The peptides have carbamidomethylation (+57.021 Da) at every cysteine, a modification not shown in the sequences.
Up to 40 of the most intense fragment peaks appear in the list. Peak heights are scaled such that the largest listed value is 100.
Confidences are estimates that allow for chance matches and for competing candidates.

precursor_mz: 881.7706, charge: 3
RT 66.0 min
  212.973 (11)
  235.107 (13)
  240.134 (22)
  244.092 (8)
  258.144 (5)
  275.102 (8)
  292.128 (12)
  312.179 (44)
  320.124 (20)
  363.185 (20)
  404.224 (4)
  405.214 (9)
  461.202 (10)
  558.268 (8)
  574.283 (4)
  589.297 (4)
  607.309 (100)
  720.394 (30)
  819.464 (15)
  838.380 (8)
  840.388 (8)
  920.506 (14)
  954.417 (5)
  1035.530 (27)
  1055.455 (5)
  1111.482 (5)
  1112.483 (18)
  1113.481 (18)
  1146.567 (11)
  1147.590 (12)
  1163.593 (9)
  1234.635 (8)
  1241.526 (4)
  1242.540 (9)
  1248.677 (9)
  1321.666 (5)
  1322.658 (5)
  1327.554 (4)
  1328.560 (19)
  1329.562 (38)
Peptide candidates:
* EKGFNKENIDFSAQDTVLPFSEK (strong, 90%)
Mods: none | Monoisotopic mass: 2642.2864 Da | Error: +1.3 ppm | Bond coverage: 10 of 22 | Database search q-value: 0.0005 | Source protein: Uncharacterized protein (DPMN_108189, A0A9D4QKP6) | Residues: 944-966 | Organism: Dreissena polymorpha | Observed mass: 2642.290 Da | Order taken from the database: E1-K2, G3-F11, P19-F20, S21-K23
Ion assignments: 235.107 (int. FS), 240.134 (b2-H2O), 244.092 (int. EN), 258.144 (b2), 363.185 (y3), 461.202 (int. PFSE), 558.268 (b5-H2O), 589.297 (y5-H2O), 607.309 (y5), 720.394 (y6), 819.464 (y7), 920.506 (y8), 1035.530 (y9), 1146.567 (y10-NH3), 1163.593 (y10), 1234.635 (y11), 1321.666 (y12), 1322.658 (b11)

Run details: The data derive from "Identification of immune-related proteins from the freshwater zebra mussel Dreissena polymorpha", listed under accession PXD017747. The sample analysed here came from Dreissena polymorpha. The digestion used trypsin. Measurements were performed with Q Exactive HF as the instrument.